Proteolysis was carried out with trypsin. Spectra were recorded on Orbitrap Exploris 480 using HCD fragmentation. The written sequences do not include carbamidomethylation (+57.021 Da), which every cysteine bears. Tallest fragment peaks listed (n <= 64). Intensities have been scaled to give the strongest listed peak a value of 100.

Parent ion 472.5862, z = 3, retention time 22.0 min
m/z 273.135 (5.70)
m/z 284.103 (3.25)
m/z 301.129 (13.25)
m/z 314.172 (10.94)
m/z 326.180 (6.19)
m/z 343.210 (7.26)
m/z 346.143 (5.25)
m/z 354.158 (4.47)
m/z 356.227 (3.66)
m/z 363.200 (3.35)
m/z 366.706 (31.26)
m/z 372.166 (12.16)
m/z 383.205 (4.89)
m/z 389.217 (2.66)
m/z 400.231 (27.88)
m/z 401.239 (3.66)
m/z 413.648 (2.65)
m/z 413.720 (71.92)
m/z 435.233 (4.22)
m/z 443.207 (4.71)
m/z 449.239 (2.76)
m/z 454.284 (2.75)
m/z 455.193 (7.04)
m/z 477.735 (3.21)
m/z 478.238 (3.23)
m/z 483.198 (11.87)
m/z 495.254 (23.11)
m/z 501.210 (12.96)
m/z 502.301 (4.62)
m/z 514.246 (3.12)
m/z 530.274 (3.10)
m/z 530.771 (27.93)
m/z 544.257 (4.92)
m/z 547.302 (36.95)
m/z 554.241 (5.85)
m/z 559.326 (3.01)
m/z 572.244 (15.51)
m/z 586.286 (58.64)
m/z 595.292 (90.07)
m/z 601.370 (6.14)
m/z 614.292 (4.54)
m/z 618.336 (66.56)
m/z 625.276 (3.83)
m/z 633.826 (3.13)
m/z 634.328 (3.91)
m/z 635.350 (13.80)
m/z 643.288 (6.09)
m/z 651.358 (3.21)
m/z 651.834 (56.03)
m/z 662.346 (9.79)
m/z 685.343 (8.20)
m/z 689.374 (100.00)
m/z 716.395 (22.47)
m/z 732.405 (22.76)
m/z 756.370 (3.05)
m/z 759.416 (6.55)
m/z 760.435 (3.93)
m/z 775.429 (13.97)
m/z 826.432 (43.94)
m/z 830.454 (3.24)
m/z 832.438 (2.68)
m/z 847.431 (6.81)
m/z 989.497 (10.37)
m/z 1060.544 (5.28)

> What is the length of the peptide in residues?
Length: 13 residues.

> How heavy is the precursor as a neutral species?
Evaluating 3 × (m/z − 1.00728) gives 1414.737 Da.

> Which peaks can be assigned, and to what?
y3 (343.210), y4 (400.231), y5 (547.302), y6 (618.336), y7 (689.374), y8 (826.432), y8++ (413.720), y9 (989.497), y9++ (495.254), y10 (1060.544), y10++ (530.771), y11++ (595.292), y12++ (651.834), b8++ (435.233), y3-NH3 (326.180), y4-NH3 (383.205), y5-NH3 (530.274), y11-H2O++ (586.286), YH-CO internal (273.135), YH internal (301.129), LEA internal (314.172), AYH internal (372.166), AYHA internal (443.207), EAYH internal (501.210)

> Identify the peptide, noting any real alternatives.
LLEAYHAAFGPAR [very strong, 99%]

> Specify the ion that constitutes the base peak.
Peak m/z 689.374 -> y7: the last 7 residues (AAFGPAR), charge 1+.

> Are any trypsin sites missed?
There are none.